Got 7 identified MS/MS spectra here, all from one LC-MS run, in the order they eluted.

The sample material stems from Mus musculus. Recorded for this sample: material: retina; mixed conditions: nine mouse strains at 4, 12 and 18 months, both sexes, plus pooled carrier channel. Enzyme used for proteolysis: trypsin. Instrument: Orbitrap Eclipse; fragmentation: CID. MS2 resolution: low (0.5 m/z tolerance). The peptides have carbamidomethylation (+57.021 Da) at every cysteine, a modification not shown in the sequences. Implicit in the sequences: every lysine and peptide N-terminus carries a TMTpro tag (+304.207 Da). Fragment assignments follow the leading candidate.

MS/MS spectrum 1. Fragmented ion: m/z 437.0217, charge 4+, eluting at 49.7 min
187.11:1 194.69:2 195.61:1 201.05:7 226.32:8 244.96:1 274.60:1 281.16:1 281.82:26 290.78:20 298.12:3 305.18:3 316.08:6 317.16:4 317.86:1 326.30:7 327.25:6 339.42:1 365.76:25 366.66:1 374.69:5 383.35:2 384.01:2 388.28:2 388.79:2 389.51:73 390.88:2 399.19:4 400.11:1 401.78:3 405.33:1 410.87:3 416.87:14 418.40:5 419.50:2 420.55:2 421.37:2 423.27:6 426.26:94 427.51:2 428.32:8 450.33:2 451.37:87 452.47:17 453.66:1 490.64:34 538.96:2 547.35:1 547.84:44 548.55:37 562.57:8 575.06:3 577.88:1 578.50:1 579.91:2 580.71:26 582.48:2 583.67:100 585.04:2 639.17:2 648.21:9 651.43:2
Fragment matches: 226.32 (y1++), 290.78 (y2++), 384.01 (y4++), 418.40 (b1), 426.26 (b2++), 451.37 (y1), 452.47 (y1 iso1), 490.64 (b3++), 547.84 (b4++), 580.71 (y2), 583.67 (b5++), 648.21 (b6++)
Peptide matches:
* LKEDAEK [high]
Cleavages seen: 6 of 6
Observed mass: 1744.058 Da

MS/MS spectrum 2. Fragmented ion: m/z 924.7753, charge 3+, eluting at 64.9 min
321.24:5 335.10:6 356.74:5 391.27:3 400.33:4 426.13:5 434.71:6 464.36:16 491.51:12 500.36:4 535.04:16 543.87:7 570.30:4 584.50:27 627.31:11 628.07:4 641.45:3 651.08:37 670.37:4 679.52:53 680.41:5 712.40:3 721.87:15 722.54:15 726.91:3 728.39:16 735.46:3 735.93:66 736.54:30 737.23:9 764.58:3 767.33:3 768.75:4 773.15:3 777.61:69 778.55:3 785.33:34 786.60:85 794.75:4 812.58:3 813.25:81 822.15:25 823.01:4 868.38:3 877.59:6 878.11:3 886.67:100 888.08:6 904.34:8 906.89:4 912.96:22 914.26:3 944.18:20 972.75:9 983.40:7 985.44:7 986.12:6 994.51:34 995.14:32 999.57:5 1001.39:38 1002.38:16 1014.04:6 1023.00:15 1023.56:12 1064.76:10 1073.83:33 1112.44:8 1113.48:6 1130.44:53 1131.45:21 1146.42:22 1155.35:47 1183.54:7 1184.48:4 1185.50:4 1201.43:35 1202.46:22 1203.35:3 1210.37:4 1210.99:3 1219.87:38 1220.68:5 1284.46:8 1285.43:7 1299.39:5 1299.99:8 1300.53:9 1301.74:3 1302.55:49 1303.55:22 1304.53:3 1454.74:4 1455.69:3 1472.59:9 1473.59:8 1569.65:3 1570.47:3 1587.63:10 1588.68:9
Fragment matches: 321.24 (b3++), 335.10 (y2), 356.74 (b4++), 400.33 (b5++), 464.36 (y3), 500.36 (b7++), 543.87 (b8++), 570.30 (b2), 584.50 (b9-H2O++), 627.31 (y4), 641.45 (b3), 651.08 (b10++), 670.37 (b11-H2O++), 679.52 (b11++), 712.40 (b4), 726.91 (b12-H2O++), 728.39 (y5), 735.93 (b12++), 737.23 (y13++), 767.33 (y6-H2O), 777.61 (b13-H2O++), 785.33 (y6), 786.60 (b13++), 822.15 (b14++), 886.67 (b15++), 944.18 (b16++ or y17++), 983.40 (y8-H2O), 994.51 (b17++), 999.57 (b7), 1001.39 (y8), 1002.38 (y8 iso1), 1014.04 (b18-H2O++), 1023.00 (b18++), 1064.76 (b19-H2O++), 1073.83 (b19++), 1112.44 (y9-H2O), 1130.44 (y9), 1131.45 (y9 iso1), 1155.35 (b20++), 1183.54 (y10-H2O), 1201.43 (y10), 1202.46 (y10 iso1), 1219.87 (b21++), 1299.99 (b22++), 1302.55 (y11), 1303.55 (y11 iso1), 1472.59 (y13), 1473.59 (y13 iso1), 1569.65 (y14-H2O), 1570.47 (y14-H2O iso1), 1587.63 (y14), 1588.68 (y14 iso1)
Peptide matches:
* QHAASSLSVDGLTAEDTGTYECR [high]
Cleavages seen: 19 of 22
Observed mass: 2771.304 Da

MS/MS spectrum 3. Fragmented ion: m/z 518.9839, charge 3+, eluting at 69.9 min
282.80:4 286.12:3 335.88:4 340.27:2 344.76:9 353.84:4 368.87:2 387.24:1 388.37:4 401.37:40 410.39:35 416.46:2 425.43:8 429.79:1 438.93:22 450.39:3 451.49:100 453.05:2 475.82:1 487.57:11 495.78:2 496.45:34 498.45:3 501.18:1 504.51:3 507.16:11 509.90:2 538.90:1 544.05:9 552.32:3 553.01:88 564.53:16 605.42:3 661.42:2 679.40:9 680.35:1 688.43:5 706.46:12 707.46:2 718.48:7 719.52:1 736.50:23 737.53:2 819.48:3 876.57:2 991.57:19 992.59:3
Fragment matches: 282.80 (y2++), 344.76 (b4-H2O++), 353.84 (b4++), 401.37 (b5-H2O++), 410.39 (b5++), 425.43 (y5++), 438.93 (b6++), 451.49 (y1), 487.57 (b7-H2O++), 496.45 (b7++), 544.05 (b8-H2O++), 553.01 (b8++), 564.53 (y2), 605.42 (b3), 679.40 (y3), 680.35 (y3 iso1), 688.43 (b4-H2O), 706.46 (b4), 707.46 (b4 iso1), 718.48 (y4-H2O), 719.52 (y4-H2O iso1), 736.50 (y4), 737.53 (y4 iso1), 819.48 (b5), 876.57 (b6), 991.57 (b7), 992.59 (b7 iso1)
Peptide matches:
* AQTTLGDLK [very high]
Cleavages seen: 6 of 8
Observed mass: 1553.930 Da

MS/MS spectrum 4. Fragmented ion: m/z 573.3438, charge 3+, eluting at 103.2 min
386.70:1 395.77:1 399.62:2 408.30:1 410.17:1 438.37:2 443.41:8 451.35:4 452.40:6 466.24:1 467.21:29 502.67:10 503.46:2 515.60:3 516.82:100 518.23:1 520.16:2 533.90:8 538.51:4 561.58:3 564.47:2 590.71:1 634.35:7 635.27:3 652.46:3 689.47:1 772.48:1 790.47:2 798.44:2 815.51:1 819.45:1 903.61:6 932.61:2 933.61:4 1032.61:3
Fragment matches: 443.41 (b5-H2O++), 451.35 (y1), 452.40 (b5++), 515.60 (y6++), 533.90 (b6++), 538.51 (y2), 652.46 (y3), 790.47 (b4), 815.51 (y4), 903.61 (b5)
Peptide matches:
* WVVTLYNSK [very high]
Cleavages seen: 6 of 8
Observed mass: 1717.010 Da

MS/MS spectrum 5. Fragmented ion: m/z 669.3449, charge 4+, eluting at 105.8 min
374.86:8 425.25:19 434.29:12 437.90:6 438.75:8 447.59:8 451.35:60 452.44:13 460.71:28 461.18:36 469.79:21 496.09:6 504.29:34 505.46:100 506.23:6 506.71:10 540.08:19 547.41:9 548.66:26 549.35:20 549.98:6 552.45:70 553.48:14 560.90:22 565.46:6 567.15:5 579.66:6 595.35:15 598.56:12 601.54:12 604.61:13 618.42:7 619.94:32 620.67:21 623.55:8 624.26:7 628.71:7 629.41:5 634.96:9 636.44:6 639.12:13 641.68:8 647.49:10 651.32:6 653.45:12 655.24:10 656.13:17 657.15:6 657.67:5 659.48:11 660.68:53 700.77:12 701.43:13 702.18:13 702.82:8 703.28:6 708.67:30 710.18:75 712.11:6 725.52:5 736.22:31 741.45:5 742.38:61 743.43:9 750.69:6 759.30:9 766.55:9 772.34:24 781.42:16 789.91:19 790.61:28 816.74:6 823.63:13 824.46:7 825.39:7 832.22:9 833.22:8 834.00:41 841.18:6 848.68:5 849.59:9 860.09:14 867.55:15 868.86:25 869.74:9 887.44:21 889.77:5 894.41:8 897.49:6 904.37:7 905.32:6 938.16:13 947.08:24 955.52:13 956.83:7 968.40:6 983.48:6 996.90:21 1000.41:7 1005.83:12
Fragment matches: 451.35 (y1), 452.44 (y1 iso1), 505.46 (b7++), 552.45 (y2), 553.48 (y2 iso1), 619.94 (b9-H2O++), 647.49 (y3-H2O), 653.45 (b3), 710.18 (y9++), 766.55 (b4), 789.91 (y10++), 867.55 (b5), 868.86 (y12++)
Peptide matches:
* TCSLTAASCPYFCSVLTK [very high]
Cleavages seen: 9 of 17
Observed mass: 2673.350 Da

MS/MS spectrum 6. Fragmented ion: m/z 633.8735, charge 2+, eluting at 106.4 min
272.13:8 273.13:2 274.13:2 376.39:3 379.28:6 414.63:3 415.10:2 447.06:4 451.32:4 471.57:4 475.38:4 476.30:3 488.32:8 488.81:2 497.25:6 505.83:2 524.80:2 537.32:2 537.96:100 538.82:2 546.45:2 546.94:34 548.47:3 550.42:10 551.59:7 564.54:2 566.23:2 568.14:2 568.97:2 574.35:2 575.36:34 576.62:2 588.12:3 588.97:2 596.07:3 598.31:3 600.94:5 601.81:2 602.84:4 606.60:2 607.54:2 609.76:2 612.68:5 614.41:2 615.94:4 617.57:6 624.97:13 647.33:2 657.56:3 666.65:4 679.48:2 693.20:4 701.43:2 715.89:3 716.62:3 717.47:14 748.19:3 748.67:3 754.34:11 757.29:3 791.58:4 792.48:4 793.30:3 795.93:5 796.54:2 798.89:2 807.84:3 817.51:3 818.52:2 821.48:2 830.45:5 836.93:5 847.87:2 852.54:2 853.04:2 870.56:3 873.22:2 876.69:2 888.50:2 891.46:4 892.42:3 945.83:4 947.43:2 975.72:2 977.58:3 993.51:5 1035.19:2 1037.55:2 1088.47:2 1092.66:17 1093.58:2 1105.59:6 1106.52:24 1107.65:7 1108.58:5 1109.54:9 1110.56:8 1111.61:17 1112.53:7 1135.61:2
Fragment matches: 272.13 (y2-H2O), 376.39 (b1), 475.38 (b2), 550.42 (y4), 624.97 (prec-H2O++), 717.47 (b4), 830.45 (b5), 891.46 (y7), 892.42 (y7 iso1), 977.58 (b6), 1092.66 (b7), 1093.58 (b7 iso1)
Peptide matches:
* AVLELFDR [high]
Cleavages seen: 6 of 7
Observed mass: 1265.732 Da

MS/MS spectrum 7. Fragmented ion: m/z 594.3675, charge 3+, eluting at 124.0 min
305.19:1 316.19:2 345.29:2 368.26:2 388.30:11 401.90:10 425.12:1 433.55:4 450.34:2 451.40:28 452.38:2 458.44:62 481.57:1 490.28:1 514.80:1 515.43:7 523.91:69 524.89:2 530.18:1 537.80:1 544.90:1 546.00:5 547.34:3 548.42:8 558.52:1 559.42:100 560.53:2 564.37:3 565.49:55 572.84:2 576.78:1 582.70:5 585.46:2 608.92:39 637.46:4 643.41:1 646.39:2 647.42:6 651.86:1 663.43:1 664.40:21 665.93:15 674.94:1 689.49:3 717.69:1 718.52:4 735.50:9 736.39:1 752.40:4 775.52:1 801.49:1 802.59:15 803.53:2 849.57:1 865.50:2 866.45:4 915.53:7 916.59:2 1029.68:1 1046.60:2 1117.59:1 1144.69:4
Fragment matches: 401.90 (b5++), 451.40 (y1), 452.38 (y1 iso1), 458.44 (b6++), 523.91 (b7++), 548.42 (y2-NH3), 559.42 (b8++), 565.49 (y2), 582.70 (y8++), 608.92 (b9++), 647.42 (y3-NH3), 664.40 (y3), 665.93 (b10++), 689.49 (b4), 718.52 (y4-NH3), 735.50 (y4), 736.39 (y4 iso1), 802.59 (b5), 803.53 (b5 iso1), 866.45 (y5), 915.53 (b6), 916.59 (b6 iso1)
Peptide matches:
* DVVAIIMAVNK [very high]
Cleavages seen: 8 of 10
Observed mass: 1780.081 Da